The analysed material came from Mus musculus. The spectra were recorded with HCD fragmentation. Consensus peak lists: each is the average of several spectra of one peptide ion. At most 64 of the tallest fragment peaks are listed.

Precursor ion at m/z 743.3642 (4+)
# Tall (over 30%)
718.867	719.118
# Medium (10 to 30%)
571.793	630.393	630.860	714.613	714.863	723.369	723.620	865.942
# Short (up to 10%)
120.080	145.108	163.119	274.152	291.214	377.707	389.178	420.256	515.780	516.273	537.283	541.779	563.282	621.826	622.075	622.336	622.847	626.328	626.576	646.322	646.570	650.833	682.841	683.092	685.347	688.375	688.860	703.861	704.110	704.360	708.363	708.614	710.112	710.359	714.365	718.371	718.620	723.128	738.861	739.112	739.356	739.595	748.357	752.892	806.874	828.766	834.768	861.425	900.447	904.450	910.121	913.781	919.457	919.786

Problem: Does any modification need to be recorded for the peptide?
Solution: Yes, specifically an iTRAQ 4-plex tag on the N-terminus, phosphorylation on S8 and an iTRAQ 4-plex tag on K21.

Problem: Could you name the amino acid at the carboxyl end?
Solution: The residue is lysine (K).

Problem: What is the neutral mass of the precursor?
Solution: Neutral mass: 2969.428 Da; formula: (m/z − 1.00728) × 4.

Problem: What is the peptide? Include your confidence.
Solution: [iTRAQ4plex]-EDQRFPRS[Phospho]PEEDQQAFRPLEK[iTRAQ4plex] (prob. 99%)

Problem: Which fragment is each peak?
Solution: imm. F (120.080), whole tag (145.108), b(1)+ (274.152), y(1)+ (291.214), b(2)+ (389.178), y(2)+ (420.256), b(7)++ (537.283), b(8)-H3PO4++ (571.793), y(4)+ (630.393), y(9)++ (630.860), y(19)++++ (646.322), y(19)++++ isotope (646.570), y(10)++ (688.375), prec-H3PO4++++ (718.867), prec-H3PO4++++ isotope (719.118), prec-H2O++++ (738.861), prec-NH3++++ (739.112), prec-NH3++++ isotope (739.356), prec-NH3++++ 2nd isotope (739.595), y(11)++ (752.892), b(12)-H3PO4++ (806.874), y(19)+++ (861.425), y(13)++ (865.942)